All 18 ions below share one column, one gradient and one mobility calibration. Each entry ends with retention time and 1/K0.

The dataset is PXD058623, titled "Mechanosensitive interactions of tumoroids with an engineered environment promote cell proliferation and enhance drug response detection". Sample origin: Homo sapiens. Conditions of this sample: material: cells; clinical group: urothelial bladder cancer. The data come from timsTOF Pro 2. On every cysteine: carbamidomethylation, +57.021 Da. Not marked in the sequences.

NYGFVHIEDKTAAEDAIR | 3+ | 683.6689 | 23.7 min | 0.909
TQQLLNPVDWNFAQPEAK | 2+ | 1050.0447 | 37.6 min | 1.178
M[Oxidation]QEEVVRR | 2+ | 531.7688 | 6.1 min | 0.827
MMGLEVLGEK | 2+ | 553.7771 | 32.5 min | 0.825
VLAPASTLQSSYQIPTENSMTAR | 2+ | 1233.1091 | 31.4 min | 1.240
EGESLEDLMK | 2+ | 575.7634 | 29.6 min | 0.871
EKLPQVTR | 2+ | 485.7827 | 10.7 min | 0.785
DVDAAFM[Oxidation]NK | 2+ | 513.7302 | 13.6 min | 0.812
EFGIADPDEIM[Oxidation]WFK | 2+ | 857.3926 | 40.3 min | 1.053
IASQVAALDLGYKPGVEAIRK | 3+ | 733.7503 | 27.1 min | 0.978
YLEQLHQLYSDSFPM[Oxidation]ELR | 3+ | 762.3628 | 35.1 min | 0.894
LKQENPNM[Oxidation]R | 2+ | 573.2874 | 5.0 min | 0.852
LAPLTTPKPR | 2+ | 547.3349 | 13.6 min | 0.876
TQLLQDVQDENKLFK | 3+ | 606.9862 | 30.3 min | 0.856
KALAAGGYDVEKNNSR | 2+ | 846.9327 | 9.2 min | 1.051
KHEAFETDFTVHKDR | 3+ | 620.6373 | 13.1 min | 0.833
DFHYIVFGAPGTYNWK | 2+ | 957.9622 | 37.3 min | 1.121
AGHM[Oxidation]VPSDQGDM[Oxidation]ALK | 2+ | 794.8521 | 8.9 min | 0.983